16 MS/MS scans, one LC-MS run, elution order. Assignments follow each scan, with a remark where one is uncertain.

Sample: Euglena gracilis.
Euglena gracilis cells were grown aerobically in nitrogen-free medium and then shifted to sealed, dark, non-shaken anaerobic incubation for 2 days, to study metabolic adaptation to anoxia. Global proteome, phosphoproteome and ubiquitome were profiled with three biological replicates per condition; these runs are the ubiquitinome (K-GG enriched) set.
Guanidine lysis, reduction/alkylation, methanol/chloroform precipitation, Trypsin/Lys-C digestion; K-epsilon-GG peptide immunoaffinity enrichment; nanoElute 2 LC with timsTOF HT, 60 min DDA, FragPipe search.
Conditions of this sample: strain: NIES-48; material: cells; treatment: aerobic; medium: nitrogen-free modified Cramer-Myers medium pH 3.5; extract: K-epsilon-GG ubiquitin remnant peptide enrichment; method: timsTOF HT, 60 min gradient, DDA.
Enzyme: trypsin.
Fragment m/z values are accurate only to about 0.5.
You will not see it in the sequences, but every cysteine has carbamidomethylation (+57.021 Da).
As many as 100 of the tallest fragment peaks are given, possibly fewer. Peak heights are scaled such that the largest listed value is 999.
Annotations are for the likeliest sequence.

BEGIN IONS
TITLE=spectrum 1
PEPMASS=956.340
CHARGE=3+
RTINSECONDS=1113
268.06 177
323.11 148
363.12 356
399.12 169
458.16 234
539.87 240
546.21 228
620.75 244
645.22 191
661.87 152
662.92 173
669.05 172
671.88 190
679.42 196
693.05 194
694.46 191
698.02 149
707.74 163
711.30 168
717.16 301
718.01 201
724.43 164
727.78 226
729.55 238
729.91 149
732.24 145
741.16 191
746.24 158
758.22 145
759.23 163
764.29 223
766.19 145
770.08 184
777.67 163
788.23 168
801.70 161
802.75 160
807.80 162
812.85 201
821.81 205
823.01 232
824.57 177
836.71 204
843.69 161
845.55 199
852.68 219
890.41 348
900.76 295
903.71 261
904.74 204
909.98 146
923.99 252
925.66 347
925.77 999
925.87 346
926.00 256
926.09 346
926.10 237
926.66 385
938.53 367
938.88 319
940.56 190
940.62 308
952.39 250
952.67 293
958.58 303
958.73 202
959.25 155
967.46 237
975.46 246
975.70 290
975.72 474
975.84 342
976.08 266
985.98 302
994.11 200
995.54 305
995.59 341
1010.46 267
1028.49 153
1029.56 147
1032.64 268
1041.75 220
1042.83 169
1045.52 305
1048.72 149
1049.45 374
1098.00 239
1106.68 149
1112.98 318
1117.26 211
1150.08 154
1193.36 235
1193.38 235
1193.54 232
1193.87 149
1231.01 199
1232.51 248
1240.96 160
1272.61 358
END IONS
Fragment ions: none made
Ranked matches: not identified

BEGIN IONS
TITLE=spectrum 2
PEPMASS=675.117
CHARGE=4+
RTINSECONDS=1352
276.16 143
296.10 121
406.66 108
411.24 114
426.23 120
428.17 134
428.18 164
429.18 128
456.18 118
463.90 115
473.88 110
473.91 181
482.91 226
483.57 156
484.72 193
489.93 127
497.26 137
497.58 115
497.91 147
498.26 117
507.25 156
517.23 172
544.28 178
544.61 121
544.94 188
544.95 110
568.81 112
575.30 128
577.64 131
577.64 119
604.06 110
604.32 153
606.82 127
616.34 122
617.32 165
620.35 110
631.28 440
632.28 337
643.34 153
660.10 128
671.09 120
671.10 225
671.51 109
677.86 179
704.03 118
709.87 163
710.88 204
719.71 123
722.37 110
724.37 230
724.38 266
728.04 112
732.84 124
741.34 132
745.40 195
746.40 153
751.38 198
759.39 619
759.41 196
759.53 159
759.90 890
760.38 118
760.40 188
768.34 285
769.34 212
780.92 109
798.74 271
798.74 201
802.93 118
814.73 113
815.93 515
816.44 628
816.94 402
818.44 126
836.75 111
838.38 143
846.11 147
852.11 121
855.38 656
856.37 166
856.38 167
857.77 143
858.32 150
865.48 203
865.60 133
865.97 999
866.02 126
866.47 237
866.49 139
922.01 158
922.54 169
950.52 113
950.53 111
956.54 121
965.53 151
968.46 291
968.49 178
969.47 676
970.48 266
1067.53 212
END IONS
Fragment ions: {"517.23": "y5", "631.28": "y6", "768.34": "y7", "855.38": "y8", "968.46": "y9", "1067.53": "y10", "759.90": "b15++", "816.44": "b16++", "865.97": "b17++", "922.01": "b18++", "965.53": "b19++", "838.38": "y8-NH3", "950.52": "y19++ or y9-H2O", "856.37": "y8 13C"}
Ranked matches: {"VADRSRLAKASGAYAIVISHNPDTGK": "almost certain"}

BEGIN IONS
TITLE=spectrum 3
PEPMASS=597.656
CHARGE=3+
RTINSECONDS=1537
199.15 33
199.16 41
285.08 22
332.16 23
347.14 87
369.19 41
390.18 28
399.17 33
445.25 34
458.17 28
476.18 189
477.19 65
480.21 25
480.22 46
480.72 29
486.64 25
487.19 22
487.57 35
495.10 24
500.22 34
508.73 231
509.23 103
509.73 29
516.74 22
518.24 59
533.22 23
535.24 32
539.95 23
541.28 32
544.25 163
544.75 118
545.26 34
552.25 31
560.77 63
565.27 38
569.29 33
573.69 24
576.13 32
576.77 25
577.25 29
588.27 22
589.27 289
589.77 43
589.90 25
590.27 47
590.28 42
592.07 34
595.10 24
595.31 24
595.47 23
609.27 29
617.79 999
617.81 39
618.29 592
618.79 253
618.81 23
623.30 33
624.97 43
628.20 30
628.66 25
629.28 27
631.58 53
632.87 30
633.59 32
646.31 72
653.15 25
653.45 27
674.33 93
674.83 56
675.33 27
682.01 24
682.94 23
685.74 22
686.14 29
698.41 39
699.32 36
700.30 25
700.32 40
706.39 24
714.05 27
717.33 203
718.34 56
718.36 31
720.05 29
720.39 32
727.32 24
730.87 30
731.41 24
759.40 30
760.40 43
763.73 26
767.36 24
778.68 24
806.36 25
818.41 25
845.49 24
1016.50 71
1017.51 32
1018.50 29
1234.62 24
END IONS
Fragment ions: none made
Ranked matches: no confident match

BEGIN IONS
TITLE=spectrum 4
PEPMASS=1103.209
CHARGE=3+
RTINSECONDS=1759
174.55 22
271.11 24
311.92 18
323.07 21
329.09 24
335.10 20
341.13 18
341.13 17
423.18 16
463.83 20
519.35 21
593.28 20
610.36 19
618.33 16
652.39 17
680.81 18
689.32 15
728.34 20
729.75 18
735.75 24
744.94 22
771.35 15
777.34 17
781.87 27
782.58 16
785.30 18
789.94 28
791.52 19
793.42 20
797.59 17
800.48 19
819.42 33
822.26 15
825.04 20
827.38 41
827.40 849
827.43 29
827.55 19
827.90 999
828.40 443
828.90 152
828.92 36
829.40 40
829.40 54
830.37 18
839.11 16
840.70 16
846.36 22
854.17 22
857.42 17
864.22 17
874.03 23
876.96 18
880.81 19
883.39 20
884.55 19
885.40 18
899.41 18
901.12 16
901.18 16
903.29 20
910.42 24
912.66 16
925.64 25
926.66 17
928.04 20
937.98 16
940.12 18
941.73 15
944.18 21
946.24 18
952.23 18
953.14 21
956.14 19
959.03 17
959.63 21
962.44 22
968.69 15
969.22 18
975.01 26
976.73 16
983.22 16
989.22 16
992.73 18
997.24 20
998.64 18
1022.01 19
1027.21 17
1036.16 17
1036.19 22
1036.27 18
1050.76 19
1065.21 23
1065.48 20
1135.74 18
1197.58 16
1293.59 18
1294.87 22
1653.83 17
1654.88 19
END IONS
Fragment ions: {"1065.48": "b9", "827.40": "b14++", "854.17": "b23+++"}
Ranked matches: {"VDKKIVPRECNPCGCTGSEVSSVFIFPPK": "less likely"}

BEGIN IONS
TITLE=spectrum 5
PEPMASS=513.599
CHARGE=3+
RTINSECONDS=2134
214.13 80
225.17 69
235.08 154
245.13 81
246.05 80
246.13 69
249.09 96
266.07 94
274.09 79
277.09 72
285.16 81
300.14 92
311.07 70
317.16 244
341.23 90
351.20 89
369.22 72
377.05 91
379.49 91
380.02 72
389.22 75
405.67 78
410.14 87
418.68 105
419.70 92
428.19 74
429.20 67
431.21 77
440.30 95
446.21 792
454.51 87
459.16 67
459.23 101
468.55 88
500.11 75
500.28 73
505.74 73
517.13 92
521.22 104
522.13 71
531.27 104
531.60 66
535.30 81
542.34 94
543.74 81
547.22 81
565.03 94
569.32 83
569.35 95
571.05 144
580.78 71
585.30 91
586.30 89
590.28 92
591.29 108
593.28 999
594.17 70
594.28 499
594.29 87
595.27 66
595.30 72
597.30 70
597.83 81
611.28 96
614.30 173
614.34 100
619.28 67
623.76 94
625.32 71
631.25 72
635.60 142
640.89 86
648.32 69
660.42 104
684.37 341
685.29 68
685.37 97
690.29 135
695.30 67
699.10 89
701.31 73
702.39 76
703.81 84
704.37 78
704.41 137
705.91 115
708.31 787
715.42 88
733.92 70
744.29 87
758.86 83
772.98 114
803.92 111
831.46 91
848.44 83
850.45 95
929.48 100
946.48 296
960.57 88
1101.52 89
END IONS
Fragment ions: none made
Ranked matches: unknown

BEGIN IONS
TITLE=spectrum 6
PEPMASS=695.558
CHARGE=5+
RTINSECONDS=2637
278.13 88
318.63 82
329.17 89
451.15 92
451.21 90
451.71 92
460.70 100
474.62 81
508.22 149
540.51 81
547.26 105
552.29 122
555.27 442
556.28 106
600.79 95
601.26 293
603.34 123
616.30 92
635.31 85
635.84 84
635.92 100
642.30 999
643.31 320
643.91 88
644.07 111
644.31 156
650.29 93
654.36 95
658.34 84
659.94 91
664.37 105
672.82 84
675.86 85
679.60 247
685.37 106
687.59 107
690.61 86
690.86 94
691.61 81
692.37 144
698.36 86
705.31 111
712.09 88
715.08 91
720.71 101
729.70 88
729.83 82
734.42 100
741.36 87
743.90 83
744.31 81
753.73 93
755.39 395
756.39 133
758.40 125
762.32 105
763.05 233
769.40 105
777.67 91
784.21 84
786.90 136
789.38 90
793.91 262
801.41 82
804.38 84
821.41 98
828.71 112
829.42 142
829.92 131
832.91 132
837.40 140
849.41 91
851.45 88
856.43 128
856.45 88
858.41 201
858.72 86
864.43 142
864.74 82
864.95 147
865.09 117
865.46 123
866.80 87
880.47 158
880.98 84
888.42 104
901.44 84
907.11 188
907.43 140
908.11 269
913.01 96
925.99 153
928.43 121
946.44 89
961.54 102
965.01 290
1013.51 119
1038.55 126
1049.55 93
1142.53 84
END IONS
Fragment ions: {"555.27": "y5", "642.30": "y6", "755.39": "y7", "1013.51": "y9", "1142.53": "y10", "508.22": "b4", "556.28": "y5 13C", "643.31": "y6 13C", "756.39": "y7 13C"}
Ranked matches: {"IQEHAGSYTNVYIKQVKTGITEEEISGFFGK": "highly likely"}

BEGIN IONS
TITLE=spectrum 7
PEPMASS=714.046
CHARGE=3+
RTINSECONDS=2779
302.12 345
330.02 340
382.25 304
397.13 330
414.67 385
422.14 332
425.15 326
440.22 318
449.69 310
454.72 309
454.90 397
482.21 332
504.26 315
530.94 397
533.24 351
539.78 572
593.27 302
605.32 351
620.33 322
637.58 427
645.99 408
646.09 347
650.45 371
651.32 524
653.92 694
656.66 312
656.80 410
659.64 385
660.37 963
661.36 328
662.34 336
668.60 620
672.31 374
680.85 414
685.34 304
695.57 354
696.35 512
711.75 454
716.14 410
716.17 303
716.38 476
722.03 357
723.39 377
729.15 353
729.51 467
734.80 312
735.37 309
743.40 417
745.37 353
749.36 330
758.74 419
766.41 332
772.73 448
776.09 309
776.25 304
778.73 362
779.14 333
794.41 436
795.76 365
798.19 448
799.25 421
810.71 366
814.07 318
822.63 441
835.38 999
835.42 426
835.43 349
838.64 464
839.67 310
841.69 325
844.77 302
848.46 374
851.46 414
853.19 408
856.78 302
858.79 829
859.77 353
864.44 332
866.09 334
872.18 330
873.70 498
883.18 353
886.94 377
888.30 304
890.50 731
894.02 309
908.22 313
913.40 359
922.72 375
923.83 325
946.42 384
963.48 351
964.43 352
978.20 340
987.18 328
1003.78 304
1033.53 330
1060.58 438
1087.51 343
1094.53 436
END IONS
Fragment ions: none made
Ranked matches: no peptide assigned

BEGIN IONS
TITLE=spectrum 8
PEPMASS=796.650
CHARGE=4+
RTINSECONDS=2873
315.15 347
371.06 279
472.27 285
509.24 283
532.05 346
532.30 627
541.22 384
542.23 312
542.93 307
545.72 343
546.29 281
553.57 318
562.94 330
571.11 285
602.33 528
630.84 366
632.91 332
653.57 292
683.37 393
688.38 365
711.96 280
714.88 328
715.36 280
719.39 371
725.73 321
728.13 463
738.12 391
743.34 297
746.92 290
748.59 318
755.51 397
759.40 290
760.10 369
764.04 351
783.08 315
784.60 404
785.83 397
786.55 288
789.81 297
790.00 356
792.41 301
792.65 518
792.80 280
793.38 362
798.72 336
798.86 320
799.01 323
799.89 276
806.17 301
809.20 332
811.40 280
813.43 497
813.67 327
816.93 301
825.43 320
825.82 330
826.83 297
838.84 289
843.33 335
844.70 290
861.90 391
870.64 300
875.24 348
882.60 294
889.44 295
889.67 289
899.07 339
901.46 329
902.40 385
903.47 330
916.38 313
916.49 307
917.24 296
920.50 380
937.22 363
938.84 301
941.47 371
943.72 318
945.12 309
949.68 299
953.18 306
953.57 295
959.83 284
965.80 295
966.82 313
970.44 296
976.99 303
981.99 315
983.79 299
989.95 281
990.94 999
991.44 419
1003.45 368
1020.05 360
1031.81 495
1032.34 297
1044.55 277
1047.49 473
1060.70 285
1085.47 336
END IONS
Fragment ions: {"541.22": "y4", "902.40": "y7", "1003.45": "y8", "838.84": "y14++", "990.94": "y17++", "920.50": "b8", "941.47": "b17++", "953.57": "y16-H2O++", "1047.49": "y18++ or b19++"}
Ranked matches: {"KASQTYLKGILGFTDEELVSTDFVHDNR": "almost certain"}

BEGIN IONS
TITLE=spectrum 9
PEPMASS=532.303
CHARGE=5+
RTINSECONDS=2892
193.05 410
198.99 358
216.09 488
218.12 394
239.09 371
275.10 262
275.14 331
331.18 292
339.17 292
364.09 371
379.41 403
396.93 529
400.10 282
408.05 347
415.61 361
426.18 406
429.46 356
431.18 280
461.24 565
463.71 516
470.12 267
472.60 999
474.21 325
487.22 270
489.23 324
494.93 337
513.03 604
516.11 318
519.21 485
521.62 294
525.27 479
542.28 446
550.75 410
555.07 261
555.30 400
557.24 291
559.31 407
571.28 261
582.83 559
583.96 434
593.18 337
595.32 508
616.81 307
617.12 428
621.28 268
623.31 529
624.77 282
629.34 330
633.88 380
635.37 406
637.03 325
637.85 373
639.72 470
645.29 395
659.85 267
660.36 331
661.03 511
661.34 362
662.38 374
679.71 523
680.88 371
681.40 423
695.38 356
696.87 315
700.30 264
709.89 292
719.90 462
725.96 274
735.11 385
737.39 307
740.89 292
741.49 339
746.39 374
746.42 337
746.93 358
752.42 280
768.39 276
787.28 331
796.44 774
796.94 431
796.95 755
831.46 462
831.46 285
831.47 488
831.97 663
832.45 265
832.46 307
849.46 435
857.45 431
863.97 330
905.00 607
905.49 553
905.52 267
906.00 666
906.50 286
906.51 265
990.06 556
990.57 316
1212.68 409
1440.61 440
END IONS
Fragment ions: {"218.12": "y2", "461.24": "y5", "849.46": "y9", "741.49": "y15++", "571.28": "b5", "681.40": "b12++", "746.39": "b13++", "796.44": "b14++", "831.47": "b15++", "555.07": "b15+++", "905.00": "b16++", "990.06": "b18++"}
Ranked matches: {"LKEAEIKHARLAMVAFLGFATAAAK": "almost certain"}

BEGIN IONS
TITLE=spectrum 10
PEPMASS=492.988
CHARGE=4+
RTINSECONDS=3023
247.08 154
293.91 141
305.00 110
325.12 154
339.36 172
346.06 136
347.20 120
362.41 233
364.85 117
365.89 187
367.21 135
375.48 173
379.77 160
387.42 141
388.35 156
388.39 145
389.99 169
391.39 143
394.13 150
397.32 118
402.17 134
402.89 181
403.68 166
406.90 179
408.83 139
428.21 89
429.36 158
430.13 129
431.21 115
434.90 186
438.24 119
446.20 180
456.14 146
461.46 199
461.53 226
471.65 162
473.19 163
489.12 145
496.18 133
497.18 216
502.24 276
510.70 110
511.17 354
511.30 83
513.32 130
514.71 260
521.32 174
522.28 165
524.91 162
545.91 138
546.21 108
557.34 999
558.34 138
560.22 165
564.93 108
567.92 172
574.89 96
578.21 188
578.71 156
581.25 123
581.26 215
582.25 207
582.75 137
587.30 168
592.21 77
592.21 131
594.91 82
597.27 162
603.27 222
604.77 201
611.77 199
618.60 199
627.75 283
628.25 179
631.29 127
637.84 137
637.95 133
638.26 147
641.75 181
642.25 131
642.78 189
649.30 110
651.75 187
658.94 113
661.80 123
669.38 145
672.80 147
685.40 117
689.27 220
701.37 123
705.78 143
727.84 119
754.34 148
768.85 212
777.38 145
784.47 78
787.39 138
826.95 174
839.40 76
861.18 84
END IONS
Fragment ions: none made
Ranked matches: unidentified

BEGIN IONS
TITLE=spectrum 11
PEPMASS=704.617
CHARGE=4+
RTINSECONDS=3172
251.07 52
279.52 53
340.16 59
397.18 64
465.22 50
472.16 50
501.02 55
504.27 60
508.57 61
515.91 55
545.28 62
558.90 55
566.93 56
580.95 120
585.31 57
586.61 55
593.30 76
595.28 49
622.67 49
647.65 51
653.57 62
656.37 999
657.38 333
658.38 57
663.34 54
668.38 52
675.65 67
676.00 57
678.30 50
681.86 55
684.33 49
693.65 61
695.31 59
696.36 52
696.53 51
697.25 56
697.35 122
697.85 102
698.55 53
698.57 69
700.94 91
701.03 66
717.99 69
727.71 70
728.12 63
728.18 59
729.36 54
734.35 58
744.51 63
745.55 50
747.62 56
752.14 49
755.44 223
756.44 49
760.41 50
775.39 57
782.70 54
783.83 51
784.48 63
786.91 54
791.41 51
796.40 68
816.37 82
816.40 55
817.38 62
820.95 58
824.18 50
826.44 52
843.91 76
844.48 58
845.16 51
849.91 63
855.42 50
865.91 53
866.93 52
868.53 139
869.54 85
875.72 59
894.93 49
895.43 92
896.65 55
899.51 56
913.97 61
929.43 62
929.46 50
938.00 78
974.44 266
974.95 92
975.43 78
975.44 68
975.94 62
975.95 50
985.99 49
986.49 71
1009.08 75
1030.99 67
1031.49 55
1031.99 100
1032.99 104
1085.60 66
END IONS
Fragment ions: {"656.37": "y6", "755.44": "y7", "1085.60": "y10", "816.37": "b14++", "974.44": "b17++", "868.53": "y8 or y15++", "895.43": "y16-NH3++ or y16-H2O++", "657.38": "y6 13C", "756.44": "y7 13C"}
Ranked matches: {"VAEVFHGRLAM[Oxidation]LCMVGCIVPELLGK": "about even", "VAEVFHGRLAMLCM[Oxidation]VGCIVPELLGK": "less likely"}

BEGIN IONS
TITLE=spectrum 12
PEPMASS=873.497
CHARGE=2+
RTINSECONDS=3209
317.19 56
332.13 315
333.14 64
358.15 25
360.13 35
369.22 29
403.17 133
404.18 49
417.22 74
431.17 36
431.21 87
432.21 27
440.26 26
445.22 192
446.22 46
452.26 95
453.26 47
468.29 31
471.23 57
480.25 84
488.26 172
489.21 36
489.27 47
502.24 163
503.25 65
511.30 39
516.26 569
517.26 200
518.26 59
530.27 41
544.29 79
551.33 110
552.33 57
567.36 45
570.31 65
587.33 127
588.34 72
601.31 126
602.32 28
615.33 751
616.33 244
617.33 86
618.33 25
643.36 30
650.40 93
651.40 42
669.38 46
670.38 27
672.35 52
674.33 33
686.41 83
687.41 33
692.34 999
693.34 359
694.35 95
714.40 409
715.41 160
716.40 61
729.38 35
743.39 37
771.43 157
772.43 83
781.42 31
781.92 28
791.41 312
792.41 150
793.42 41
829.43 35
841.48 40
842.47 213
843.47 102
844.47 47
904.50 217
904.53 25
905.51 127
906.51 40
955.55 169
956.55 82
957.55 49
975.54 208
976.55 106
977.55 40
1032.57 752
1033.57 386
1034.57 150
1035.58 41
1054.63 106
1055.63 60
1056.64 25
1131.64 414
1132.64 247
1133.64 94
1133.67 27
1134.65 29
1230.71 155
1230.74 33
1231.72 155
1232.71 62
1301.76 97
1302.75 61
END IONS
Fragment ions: {"317.19": "y3", "480.25": "y4", "692.34": "y6", "791.41": "y7", "904.50": "y8", "975.54": "y9", "1032.57": "y10", "1131.64": "y11", "1230.71": "y12", "1301.76": "y13", "781.42": "y15++", "332.13": "b3", "445.22": "b4", "516.26": "b5", "615.33": "b6", "714.40": "b7", "771.43": "b8", "842.47": "b9", "955.55": "b10", "1054.63": "b11", "674.33": "y6-H2O", "417.22": "a4", "587.33": "a6", "686.41": "a7", "743.39": "a8", "488.26": "a5 or y9++", "446.22": "b4 13C", "517.26": "b5 13C", "616.33": "b6 13C", "693.34": "y6 13C", "715.41": "b7 13C", "772.43": "b8 13C", "792.41": "y7 13C", "843.47": "b9 13C", "956.55": "b10 13C", "976.55": "y9 13C", "1033.57": "y10 13C", "1055.63": "b11 13C", "1132.64": "y11 13C", "1302.75": "y13 13C"}
Ranked matches: {"LAM[Oxidation]LAVVGALVPDYLGK": "almost certain"}

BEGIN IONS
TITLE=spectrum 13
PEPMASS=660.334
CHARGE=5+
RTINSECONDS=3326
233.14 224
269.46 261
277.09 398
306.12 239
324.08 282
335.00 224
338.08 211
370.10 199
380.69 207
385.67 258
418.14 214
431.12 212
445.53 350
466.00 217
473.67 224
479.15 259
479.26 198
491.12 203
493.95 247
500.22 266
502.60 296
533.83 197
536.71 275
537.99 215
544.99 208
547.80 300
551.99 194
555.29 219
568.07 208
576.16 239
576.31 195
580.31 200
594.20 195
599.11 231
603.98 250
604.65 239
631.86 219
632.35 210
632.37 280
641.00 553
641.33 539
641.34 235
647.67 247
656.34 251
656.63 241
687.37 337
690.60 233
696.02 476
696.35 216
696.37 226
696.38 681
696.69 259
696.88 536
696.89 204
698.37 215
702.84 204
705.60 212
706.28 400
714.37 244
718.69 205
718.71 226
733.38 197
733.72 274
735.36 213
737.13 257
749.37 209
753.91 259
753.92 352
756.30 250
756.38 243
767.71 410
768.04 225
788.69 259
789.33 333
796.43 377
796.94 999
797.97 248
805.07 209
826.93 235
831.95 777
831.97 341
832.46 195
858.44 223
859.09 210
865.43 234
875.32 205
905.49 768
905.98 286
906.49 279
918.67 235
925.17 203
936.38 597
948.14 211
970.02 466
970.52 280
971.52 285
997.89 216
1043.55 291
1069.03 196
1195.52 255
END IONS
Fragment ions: {"796.94": "y15++", "831.95": "y16++", "905.49": "y17++", "970.02": "y18++", "1043.55": "y19++", "479.15": "b4", "706.28": "b6", "936.38": "b8", "576.16": "b5-NH3", "1195.52": "b10-NH3", "696.38": "y19+++ or y13++"}
Ranked matches: {"YGEENIETYLFEFASLELGAAHRSKVPAR": "highly likely"}

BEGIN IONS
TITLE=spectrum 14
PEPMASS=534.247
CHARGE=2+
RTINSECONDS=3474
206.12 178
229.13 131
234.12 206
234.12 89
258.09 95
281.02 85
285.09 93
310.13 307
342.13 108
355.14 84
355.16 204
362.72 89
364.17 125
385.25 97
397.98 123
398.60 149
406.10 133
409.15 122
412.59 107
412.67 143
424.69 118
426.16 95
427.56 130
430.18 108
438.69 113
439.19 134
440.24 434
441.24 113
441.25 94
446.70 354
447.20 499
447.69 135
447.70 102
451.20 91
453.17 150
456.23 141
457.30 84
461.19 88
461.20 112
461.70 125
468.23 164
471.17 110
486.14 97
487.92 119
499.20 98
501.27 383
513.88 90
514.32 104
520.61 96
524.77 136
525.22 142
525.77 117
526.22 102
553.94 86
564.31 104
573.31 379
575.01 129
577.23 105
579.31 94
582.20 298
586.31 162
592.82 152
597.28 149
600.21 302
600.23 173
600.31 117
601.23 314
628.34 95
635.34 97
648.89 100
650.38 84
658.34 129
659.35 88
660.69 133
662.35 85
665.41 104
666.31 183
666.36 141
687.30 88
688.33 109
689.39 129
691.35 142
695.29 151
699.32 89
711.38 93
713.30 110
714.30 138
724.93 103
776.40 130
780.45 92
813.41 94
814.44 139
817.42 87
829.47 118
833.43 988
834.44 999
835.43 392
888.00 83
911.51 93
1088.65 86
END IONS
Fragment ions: none made
Ranked matches: none found

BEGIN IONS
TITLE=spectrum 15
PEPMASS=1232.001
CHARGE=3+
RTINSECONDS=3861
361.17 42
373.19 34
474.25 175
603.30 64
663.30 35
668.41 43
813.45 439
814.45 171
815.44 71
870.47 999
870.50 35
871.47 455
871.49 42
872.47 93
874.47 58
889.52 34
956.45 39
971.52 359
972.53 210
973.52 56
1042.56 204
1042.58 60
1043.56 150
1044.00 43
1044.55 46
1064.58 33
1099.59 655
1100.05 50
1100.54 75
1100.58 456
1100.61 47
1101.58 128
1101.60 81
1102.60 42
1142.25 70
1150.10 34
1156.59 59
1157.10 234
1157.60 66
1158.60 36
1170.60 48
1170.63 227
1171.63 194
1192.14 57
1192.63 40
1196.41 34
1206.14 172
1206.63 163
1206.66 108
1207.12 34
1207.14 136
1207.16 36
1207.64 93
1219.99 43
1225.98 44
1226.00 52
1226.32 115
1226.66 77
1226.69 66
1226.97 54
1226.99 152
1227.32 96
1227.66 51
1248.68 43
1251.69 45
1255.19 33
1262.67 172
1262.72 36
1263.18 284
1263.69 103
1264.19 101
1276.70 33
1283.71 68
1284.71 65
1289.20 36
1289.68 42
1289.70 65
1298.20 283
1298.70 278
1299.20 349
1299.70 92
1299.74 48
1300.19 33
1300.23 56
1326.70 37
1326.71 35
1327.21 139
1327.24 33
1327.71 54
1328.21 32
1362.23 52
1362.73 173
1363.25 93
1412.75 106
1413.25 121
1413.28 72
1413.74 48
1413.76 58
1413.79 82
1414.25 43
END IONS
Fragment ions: {"361.17": "y2", "474.25": "y3", "603.30": "y4", "813.45": "y6", "870.47": "y7", "971.52": "y8", "1042.56": "y9", "1099.59": "y10", "1170.63": "y11", "1283.71": "y12", "1100.05": "b20++", "1157.10": "b21++", "1206.14": "b22++", "1262.67": "b23++", "1326.70": "b25++", "1362.23": "b26++", "1412.75": "b27++", "1298.20": "b24++ or y24++", "1226.32": "prec-H2O+++", "814.45": "y6 13C", "972.53": "y8 13C", "1171.63": "y11 13C", "1284.71": "y12 13C"}
Ranked matches: {"GVAWYDAVHTPDPITLTTFLLVLAGATGPIELWR": "highly likely"}

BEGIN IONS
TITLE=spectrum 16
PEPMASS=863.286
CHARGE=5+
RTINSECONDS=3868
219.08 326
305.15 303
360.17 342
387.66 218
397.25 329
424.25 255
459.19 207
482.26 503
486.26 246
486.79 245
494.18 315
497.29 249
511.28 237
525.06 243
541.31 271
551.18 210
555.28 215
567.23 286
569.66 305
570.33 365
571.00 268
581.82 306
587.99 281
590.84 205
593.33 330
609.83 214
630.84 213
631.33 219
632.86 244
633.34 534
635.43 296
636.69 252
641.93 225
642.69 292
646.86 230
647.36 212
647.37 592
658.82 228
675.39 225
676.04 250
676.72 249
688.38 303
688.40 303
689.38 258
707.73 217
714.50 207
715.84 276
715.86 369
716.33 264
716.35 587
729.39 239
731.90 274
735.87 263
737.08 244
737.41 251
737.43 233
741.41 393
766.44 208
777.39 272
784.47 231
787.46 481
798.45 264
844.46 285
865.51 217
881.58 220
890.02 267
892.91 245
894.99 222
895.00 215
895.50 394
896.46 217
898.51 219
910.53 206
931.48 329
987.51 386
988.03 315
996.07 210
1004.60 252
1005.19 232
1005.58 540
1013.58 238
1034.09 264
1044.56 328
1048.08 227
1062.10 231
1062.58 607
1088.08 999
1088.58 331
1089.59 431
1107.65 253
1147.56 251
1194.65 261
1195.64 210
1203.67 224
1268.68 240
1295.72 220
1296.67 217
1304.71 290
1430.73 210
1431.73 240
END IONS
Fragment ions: {"360.17": "y3", "459.19": "y4", "631.33": "y6", "1147.56": "y10", "1430.73": "y12", "715.86": "y12++", "895.50": "y15++", "987.51": "y17++", "1088.08": "y19++", "1194.65": "y21++", "1268.68": "y22++", "511.28": "b9++", "647.37": "b12++", "741.41": "b14++", "1013.58": "b19++", "729.39": "y7-NH3", "777.39": "b7-H2O", "1004.60": "b9-NH3 or b19-H2O++"}
Ranked matches: {"HPAKTLFLISAITSLLAFTLSLIAIFVPWSWKDTAVGQR": "almost certain"}